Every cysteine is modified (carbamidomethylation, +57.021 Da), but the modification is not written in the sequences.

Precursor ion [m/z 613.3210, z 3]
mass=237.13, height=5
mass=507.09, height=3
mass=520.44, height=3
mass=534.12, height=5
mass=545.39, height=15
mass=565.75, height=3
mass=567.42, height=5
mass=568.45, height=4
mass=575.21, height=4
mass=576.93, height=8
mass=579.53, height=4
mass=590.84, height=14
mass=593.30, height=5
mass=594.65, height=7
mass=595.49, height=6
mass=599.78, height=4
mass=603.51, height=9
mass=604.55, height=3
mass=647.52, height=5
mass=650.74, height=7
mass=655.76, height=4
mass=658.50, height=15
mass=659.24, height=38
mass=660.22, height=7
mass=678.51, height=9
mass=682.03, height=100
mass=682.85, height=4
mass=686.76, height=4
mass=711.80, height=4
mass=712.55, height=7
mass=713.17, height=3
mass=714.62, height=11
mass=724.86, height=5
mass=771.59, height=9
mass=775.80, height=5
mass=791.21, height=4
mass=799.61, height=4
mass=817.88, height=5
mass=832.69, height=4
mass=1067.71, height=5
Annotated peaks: 545.39 is y4 | 658.50 is y5 | 771.59 is y6 | 1067.71 is b9 | 590.84 is b10++ | 647.52 is b11++ | 832.69 is b14++
Hits:
* YGFERDSVILLEQIR [99%]
PTMs: none
Theoretical neutral mass: 1836.9734 Da
Share of listed intensity explained: 18%
Cleavages seen: 4 of 14
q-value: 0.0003
Protein match: Endoribonuclease EndoA (ndoA, P96622)
Observed mass: 1836.941 Da

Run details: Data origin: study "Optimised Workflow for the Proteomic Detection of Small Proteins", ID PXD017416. The sample was obtained from Bacillus subtilis subsp. subtilis str. 168. Conditions of this sample: strain: 168 trp+; material: cells (intracellular proteins); extract: Arg-C digest; method: LTQ Orbitrap Elite, CID. Peptides were fragmented with CID. Fragment tolerance: 0.5 m/z.